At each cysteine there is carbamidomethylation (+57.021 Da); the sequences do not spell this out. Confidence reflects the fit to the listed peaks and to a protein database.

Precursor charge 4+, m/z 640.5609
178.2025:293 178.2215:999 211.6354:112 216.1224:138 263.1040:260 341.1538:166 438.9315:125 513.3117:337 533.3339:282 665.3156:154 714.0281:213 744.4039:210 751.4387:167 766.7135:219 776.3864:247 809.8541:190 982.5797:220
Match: FDASFFGVHPK[+114.0429]QAHTM[+15.9949]DPQLR
Est. probability: 60%
Not ruled out: none of these 40%
Measured neutral mass: 2558.214 Da
Peak assignments: 263.10 -> b2, 513.31 -> y4, 665.32 -> b11-18(2+), 776.39 -> y12(2+)

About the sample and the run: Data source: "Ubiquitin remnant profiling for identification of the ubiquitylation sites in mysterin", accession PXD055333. The sample was obtained from Homo sapiens. Conditions of this sample: strain: HEK293T; material: cells; genotype: mysterin RING finger and RZ finger mutant (H4014N/H4509A) overexpression; extract: K-ε-GG ubiquitin remnant peptide enrichment. The peptides come from proteins digested with trypsin. Which instrument and fragmentation? Orbitrap Fusion Lumos and HCD.